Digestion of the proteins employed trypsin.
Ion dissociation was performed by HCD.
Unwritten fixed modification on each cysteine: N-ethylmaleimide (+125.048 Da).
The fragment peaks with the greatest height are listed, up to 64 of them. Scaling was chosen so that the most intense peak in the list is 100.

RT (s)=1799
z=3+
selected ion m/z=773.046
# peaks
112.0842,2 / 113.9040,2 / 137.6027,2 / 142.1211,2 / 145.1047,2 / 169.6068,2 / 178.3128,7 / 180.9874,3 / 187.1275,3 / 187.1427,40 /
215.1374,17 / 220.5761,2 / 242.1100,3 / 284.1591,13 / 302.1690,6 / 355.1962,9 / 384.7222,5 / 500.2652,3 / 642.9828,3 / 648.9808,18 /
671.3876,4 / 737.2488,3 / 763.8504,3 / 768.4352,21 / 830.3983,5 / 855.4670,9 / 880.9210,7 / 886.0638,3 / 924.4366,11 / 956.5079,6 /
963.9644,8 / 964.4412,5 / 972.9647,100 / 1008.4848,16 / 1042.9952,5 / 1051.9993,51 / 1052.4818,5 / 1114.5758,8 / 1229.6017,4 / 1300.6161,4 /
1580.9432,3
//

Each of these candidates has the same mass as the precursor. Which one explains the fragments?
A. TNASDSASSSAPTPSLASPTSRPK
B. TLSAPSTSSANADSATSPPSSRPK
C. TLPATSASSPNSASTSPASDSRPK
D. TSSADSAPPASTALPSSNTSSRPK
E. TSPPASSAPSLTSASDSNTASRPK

B - TLSAPSTSSANADSATSPPSSRPK. Matched b and y ions: 0 for A, 15 for B, 2 for C, 0 for D and 0 for E.

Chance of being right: 99%
Fragment annotation: 187.1427 [a2], 215.1374 [b2], 284.1591 [b3-H2O], 302.1690 [b3], 355.1962 [b4-H2O], 384.7222 [y7²⁺], 671.3876 [y6], 768.4352 [y7], 830.3983 [y17²⁺], 855.4670 [y8], 880.9210 [y18²⁺], 924.4366 [y19²⁺], 956.5079 [y9], 963.9644 [y20-H2O²⁺], 964.4412 [y20-NH3²⁺], 972.9647 [y20²⁺], 1008.4848 [y21²⁺], 1042.9952 [y22-H2O²⁺], 1051.9993 [y22²⁺], 1114.5758 [y11], 1229.6017 [y12]